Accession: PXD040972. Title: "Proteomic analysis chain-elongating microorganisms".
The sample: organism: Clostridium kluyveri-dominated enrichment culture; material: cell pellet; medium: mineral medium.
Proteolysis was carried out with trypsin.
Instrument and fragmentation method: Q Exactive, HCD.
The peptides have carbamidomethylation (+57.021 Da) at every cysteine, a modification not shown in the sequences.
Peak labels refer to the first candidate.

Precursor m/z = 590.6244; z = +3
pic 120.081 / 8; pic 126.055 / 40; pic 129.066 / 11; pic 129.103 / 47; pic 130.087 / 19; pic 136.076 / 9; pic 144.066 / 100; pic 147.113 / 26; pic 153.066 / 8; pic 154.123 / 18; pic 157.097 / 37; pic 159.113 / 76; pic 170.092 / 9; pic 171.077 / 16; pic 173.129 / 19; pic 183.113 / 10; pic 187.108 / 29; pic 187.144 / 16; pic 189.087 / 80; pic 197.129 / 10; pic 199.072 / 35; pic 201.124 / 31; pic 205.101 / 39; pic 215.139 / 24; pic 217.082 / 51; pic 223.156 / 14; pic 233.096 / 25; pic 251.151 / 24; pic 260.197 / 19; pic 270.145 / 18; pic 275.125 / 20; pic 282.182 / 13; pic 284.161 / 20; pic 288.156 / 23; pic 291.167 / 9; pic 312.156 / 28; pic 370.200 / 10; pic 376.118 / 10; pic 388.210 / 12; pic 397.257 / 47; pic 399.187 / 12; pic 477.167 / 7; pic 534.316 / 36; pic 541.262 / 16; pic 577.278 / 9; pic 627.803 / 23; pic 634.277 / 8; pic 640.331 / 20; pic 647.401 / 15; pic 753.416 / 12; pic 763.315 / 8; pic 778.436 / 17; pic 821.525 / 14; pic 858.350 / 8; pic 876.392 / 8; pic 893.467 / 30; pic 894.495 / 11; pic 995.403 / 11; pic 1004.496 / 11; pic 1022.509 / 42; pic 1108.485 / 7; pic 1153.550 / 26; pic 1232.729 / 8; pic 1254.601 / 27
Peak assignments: y1 147.113, y2 260.197, y3 397.257, y4 534.316, y5 647.401, y6 778.436, y7 893.467, y8 1022.509, y9 1153.550, y9²⁺ 577.278, y10 1254.601, y10²⁺ 627.803, b2 217.082, y1-H2O 129.103, y1-NH3 130.087, y8-H2O 1004.496, b2-H2O 199.072, b3-H2O 312.156, b4-H2O 399.187, a2 189.087, internal SVT-H2O 270.145, internal SVT 288.156, internal MED 376.118, internal LHH 388.210, internal TMED 477.167
Leading candidate: DTLSVTMEDMLHHIK
Probability: 99%
Error: +1.5 ppm | Share of listed intensity explained: 46% | Cleavages seen: 11 of 14 | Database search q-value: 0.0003 | Stretches of unproven order: D1-T2, L3-V5